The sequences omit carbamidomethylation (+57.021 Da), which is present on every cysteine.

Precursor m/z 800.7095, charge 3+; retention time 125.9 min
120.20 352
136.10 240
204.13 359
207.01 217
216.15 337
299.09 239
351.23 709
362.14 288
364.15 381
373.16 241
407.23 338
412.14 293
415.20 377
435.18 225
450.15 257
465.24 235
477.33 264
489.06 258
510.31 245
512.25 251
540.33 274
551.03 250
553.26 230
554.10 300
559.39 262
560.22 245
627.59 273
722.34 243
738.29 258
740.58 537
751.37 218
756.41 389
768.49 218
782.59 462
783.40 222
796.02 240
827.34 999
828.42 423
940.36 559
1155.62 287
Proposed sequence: SGFDFNGASQSFNTLAEYLFGK
Assignment confidence: fairly confident
Elemental formula: C110H154N26O35; Calculated monoisotopic mass: 2399.1070 Da; Precursor error: -0.1 ppm; Matched intensity: 42%; Backbone bonds with an ion: 9 of 21; From protein: Heme-binding-like protein At3g10130, chloroplastic (LOC101258421, A0A3Q7IMK9); Organism: Solanum lycopersicum; Order not fixed by the main ion series: S1-D4, N6-F12, N13-T14, Y18-L19, G21-K22
Explained peaks: 120.20 is F immonium, 136.10 is Y immonium, 204.13 is y_2+, 351.23 is y_3+, 407.23 is b_4+, 554.10 is b_5+, 627.59 is y_5+, 738.29 is y_6-H2O+, 756.41 is y_6+, 827.34 is y_7+, 828.42 is y_7+ isotope, 940.36 is y_8+, 1155.62 is y_10+

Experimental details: The specimen is from Solanum lycopersicum. Sample conditions: strain: Micro-Tom; material: fruit plastoglobules. Peptides were generated by digestion with trypsin. Spectrometer: Orbitrap Exploris 480. Fragments were measured at unit resolution, so match them within 0.5 m/z.